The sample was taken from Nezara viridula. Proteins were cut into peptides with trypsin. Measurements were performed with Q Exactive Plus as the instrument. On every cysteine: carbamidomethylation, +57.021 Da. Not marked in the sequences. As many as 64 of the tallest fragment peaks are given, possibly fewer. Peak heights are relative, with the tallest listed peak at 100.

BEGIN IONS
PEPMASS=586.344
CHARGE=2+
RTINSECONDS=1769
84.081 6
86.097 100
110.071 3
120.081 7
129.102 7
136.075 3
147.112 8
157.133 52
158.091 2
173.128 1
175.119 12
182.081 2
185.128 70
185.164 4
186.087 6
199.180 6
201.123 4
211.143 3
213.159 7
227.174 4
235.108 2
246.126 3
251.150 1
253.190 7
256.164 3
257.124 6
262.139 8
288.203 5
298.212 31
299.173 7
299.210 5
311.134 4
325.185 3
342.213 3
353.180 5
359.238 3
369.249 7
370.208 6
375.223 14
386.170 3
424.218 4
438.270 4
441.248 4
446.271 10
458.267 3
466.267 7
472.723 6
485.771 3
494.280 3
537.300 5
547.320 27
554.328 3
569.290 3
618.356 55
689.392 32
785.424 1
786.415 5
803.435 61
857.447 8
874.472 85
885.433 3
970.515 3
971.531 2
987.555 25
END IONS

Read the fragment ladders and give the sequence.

Since the precursor at m/z 586.344 has charge 2+, its neutral mass is 1170.673 Da.

Reading the y ions from the C-terminus, with water plus a proton (19.018) as the start:
y1 175.119: +156.101 = R
y2 288.203: +113.084 = L/I
y3 359.238: +71.035 = A
y4 446.271: +87.033 = S
y5 547.320: +101.049 = T
y6 618.356: +71.036 = A
y7 689.392: +71.036 = A
y8 803.435: +114.043 = N
y9 874.472: +71.037 = A
y10 987.555: +113.083 = L/I
Intact peptide (MH+) less the final y ion: 184.13 = tentatively A + L/I, order unknown

Beginning at a proton (1.007), read the b ions from the N-terminus:
b2 185.128: +184.121 = tentatively A + L/I, order unknown
b3 298.212: +113.084 = L/I
b4 369.249: +71.037 = A
b6 554.328: +185.079 = tentatively A + N, or G + Q, order unknown

Together the steps give <gap 184.121>LANAATSALR, with each open stretch written as its mass. Leu and Ile weigh the same, so both are written L.

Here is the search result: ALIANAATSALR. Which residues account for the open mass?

Gap 184.121 -> AL (184.121)
Whole peptide: calculated 1170.672 Da, measured 1170.673.

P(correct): 99%
Fragment ions:
* 86.097 = imm L/I
* 157.133 = a2
* 158.091 = y1-NH3
* 175.119 = y1
* 185.128 = b2
* 186.087 = internal-AN
* 199.180 = internal-LI-CO
* 227.174 = internal-LI
* 257.124 = internal-ANA
* 288.203 = y2
* 298.212 = b3
* 299.173 = internal-IAN
* 342.213 = y3-NH3
* 359.238 = y3
* 369.249 = b4
* 370.208 = internal-IANA
* 446.271 = y4
* 466.267 = b5-NH3
* 485.771 = y10-NH3(2+)
* 494.280 = y10(2+)
* 537.300 = b6-NH3
* 547.320 = y5
* 554.328 = b6
* 618.356 = y6
* 689.392 = y7
* 785.424 = y8-H2O
* 786.415 = y8-NH3
* 803.435 = y8
* 857.447 = y9-NH3
* 874.472 = y9
* 987.555 = y10